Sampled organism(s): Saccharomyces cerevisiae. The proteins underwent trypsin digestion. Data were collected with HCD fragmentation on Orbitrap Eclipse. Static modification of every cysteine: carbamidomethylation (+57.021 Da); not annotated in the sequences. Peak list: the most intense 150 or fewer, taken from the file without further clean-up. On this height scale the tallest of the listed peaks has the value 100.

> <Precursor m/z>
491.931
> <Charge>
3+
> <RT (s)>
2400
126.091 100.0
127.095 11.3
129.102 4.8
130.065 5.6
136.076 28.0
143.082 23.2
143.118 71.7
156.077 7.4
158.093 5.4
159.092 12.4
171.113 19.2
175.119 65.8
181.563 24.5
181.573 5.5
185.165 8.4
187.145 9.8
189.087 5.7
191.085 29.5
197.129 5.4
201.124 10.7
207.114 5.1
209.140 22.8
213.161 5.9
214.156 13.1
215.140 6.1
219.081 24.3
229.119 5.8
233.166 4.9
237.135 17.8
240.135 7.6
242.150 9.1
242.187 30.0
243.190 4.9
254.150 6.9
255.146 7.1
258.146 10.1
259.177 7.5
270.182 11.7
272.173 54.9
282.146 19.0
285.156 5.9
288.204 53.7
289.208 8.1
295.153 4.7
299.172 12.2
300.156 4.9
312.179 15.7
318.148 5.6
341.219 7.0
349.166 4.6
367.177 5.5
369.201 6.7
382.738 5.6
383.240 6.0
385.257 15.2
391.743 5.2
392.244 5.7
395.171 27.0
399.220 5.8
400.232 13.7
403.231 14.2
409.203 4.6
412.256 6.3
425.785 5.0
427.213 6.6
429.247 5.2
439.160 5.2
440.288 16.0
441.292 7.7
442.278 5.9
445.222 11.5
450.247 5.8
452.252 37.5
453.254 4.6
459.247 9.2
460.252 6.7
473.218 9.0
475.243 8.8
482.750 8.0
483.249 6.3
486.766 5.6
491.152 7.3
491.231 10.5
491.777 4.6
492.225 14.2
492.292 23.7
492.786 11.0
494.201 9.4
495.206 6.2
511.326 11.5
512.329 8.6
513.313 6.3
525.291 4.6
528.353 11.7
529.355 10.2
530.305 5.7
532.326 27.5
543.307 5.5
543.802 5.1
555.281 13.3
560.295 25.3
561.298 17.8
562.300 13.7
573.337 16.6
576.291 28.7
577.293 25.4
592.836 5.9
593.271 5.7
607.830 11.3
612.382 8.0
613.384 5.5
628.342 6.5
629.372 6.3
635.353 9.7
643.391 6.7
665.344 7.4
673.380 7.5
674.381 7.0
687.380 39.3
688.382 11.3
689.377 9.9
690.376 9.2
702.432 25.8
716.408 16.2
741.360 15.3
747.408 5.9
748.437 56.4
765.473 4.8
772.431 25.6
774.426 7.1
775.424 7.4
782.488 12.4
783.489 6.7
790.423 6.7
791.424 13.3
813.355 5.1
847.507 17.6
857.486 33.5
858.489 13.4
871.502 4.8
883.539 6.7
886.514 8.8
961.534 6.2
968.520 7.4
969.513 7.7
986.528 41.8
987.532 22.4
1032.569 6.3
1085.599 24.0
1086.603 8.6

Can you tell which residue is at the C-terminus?
Arginine (R)

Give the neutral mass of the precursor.
1472.771 Da, obtained as 3 × (m/z − 1.00728).

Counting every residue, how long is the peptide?
A total of 12 residues.

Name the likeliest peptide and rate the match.
AVSMVEK(ac)NK(ac)DIR
Estimated confidence: probable, 90%

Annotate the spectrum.
175.119: y1 +R, 288.204: y2 +I, 403.231: y3 +D, 573.337: y4 +K(ac), 687.380: y5 +N, 857.486: y6 +K(ac), 429.247: y6++, 986.528: y7 +E, 1085.599: y8 +V, 543.307: y8++, 171.113: b2 +AV, 258.146: b3 +S, 158.093: y1-NH3, 968.520: y7-H2O, 240.135: b3-H2O, 143.118: a2, 318.148: VSM internal, 126.091: Imm-K(ac)-NH3, 127.095: Imm-K(ac)-NH3 iso1, 289.208: y2 iso1, 688.382: y5 iso1, 858.489: y6 iso1, 987.532: y7 iso1, 1086.603: y8 iso1

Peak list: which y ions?
y1, y2, y3, y4, y5, y6, y7 and y8.

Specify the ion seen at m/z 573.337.
m/z 573.337 is labelled y4, which refers to the last 4 residues (KDIR), charge 1+.

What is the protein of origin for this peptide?
Mitochondrial import inner membrane translocase subunit TIM21 (TIM21, P53220), residues 112 to 123.

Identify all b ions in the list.
b2 and b3.